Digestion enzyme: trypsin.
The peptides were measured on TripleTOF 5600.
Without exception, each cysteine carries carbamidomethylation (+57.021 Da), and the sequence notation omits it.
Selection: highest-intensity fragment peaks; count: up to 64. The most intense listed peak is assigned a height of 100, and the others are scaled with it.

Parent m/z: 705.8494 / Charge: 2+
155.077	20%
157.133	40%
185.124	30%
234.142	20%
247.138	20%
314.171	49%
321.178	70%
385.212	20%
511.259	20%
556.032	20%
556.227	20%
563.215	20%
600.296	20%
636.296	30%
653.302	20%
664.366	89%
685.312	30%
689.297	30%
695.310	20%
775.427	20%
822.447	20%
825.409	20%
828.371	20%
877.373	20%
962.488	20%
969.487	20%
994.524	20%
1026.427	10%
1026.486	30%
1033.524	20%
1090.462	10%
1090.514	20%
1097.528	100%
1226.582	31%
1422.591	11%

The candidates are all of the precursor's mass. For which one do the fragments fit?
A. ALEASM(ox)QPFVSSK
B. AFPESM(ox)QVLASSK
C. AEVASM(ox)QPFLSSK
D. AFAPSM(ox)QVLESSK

A, ALEASM(ox)QPFVSSK.

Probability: 99%
Peak annotations:
- a2, 157.133
- y2, 234.142
- b3, 314.171
- y3, 321.178
- b4, 385.212
- y6, 664.366
- y9-CH4SO, 962.488
- y9, 1026.486
- y10-CH4SO, 1033.524
- b10, 1090.514
- y10, 1097.528
- y11, 1226.582